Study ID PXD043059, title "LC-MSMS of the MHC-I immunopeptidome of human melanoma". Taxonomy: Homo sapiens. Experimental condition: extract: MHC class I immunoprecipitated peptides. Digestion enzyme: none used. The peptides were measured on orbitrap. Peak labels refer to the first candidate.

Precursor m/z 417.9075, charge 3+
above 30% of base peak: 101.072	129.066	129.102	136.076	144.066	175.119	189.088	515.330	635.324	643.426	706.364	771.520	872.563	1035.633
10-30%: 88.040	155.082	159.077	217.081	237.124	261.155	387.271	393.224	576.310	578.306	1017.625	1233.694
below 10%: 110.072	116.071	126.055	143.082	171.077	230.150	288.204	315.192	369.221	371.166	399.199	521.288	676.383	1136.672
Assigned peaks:
175.119 → y1
288.204 → y2
387.271 → y3
515.330 → y4
643.426 → y5
771.520 → y6
872.563 → y7
1035.633 → y8
1136.672 → y9
217.081 → b2
1017.625 → y8-H2O
88.040 → a1
189.088 → a2
230.150 → internal TK
101.072 → Imm-Q
136.076 → Imm-Y
Top candidate: DTYTKKQVLR
Conf.: near certain
PTMs: none | Molecular formula: C55H94N16O17 | Share of listed intensity explained: 53% | Cleavages seen: 9 of 9 | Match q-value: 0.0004 | From protein: Cyclin-A2 (CCNA2, P20248) | Location: 284-293 | Order not shown by the fragments: none
Another precursor seems to contribute: GAAGGQAFR (2+), giving b2 129.066, y3 393.224, y5 578.306, y6 635.324, y7 706.364